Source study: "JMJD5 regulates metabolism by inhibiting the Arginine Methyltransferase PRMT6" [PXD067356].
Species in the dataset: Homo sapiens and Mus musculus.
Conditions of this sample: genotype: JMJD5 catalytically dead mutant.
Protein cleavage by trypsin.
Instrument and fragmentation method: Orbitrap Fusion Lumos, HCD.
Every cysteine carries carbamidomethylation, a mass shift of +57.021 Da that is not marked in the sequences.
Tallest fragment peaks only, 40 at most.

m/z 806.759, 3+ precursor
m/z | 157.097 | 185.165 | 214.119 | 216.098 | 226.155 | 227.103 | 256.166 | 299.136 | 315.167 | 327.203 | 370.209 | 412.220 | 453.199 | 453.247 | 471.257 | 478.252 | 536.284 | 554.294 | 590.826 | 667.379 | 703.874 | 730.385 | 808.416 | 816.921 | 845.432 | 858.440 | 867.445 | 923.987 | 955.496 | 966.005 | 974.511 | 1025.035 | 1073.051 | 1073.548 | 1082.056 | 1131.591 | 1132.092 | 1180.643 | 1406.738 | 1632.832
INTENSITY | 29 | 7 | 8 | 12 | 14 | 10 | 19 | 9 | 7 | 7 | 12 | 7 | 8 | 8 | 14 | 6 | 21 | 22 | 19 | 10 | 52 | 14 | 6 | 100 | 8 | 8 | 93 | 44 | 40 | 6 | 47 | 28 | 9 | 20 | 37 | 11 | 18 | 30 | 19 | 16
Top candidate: [Carbamyl]-LVNTTITPEPEPKPQPNSREK [0.90]
Modifications: carbamylation on the N-terminus
Monoisotopic mass: 2417.2551 Da
Share of listed intensity explained: 94%
Bonds covered: 12 of 20
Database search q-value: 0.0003
Stretches of unproven order: P8-E9, P10-E11, P12-K13, P16-K21
Peak identities:
157.097  b1
214.119  VN internal
216.098  NT internal
226.155  PK internal
227.103  PE internal
256.166  b2
299.136  PNS internal
315.167  VNT internal
370.209  b3
453.199  PEPE internal
453.247  b4-H2O
471.257  b4
478.252  y8²⁺
554.294  b5-H2O
590.826  y10²⁺
667.379  b6-H2O
703.874  y12²⁺
730.385  y6
808.416  y14-NH3²⁺
816.921  y14²⁺
858.440  y7
867.445  y15²⁺
923.987  y16²⁺
955.496  y8
966.005  y17-NH3²⁺
974.511  y17²⁺
1025.035  y18²⁺
1073.051  y19-H2O²⁺
1073.548  y19-NH3²⁺
1082.056  y19²⁺
1131.591  y20²⁺
1132.092  y20²⁺ 13C
1180.643  y10
1406.738  y12
1632.832  y14